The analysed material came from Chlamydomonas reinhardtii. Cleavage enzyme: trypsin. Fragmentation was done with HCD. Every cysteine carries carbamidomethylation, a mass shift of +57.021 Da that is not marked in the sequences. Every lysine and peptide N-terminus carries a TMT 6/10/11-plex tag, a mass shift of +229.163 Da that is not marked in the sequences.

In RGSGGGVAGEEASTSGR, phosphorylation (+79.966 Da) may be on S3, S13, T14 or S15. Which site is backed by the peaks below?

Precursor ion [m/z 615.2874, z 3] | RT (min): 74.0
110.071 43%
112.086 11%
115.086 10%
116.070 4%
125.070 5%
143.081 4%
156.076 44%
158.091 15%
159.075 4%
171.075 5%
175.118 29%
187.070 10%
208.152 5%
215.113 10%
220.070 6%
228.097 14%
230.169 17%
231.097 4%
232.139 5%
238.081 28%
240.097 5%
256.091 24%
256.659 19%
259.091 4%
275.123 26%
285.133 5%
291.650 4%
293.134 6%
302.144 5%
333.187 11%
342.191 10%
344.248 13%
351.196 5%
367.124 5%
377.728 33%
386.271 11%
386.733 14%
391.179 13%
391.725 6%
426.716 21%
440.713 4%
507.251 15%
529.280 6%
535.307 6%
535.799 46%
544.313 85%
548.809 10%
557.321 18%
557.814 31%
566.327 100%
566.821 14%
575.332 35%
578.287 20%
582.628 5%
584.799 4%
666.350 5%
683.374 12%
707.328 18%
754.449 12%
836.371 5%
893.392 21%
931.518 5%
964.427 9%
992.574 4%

The answer is S3, corresponding to RGS[Phospho]GGGVAGEEASTSGR. Supporting ion data: y(6) at 578.287, y(7) at 707.328 and y(9) at 893.392. Fit: S3, not S13. What is seen for y(6) at 578.287, y(7) at 707.328 and y(9) at 893.392 fits S3 and does not fit T14. The modification must be on S3, not on S15, to fit y(6) at 578.287, y(7) at 707.328 and y(9) at 893.392.

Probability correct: 99%
Assignments: R-NH3 immonium 112.09; y(1)-NH3 158.09; y(1) 175.12; y(2)-NH3 215.11; tag ion 230.17; y(2) 232.14; b(3)-H3PO4++ 256.66; y(3)-NH3 302.14; b(6)-H3PO4++ 342.19; b(1) 386.27; b(6)++ 391.18; b(7)-H3PO4++ 391.73; b(7)++ 440.71; y(5) 507.25; y(6) 578.29; precursor-H3PO4+++ 582.63; b(11)-H3PO4++ 584.80; b(6)-H3PO4 683.37; y(7) 707.33; y(8) 836.37; y(9) 893.39; y(10) 964.43